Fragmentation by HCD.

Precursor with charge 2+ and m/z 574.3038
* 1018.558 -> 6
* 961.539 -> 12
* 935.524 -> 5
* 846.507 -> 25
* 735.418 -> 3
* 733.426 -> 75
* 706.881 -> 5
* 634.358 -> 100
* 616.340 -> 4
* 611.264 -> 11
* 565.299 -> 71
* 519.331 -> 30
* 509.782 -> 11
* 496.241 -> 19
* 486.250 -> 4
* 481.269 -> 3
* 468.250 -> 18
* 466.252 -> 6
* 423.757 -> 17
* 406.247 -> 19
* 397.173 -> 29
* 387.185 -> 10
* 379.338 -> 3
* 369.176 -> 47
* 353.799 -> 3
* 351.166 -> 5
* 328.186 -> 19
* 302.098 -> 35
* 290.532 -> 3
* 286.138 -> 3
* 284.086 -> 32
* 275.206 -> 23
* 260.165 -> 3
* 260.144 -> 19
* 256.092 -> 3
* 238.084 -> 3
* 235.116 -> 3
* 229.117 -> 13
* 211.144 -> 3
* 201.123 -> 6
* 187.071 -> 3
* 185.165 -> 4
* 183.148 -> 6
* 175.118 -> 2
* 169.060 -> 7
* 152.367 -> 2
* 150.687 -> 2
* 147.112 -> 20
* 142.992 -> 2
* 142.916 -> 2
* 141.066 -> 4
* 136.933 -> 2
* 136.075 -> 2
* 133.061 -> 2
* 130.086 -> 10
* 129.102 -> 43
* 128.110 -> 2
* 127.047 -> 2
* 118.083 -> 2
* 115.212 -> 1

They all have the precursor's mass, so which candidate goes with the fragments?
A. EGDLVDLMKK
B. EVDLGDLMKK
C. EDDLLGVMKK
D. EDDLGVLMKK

A - EGDLVDLMKK. Totals of matched b and y ions: 14 for A, 8 for B, 5 for C and 6 for D.

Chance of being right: 0.99
Ions assigned:
ion	m/z
y1	147.112
y2	275.206
y3	406.247
y4	519.331
y5	634.358
y6	733.426
y7	846.507
y7 2+	423.757
y8	961.539
y8 2+	481.269
y9	1018.558
y9 2+	509.782
b2	187.071
b3	302.098
y1-H2O	129.102
y1-NH3	130.086
b2-H2O	169.060
b3-H2O	284.086
b4-H2O	397.173
b5-H2O	496.241
b6-H2O	611.264
precursor-H2O 2+	565.299
int(DL-CO)	201.123
int(DL)	229.117
int(MK)	260.144
int(GDL)	286.138
int(DLV)	328.186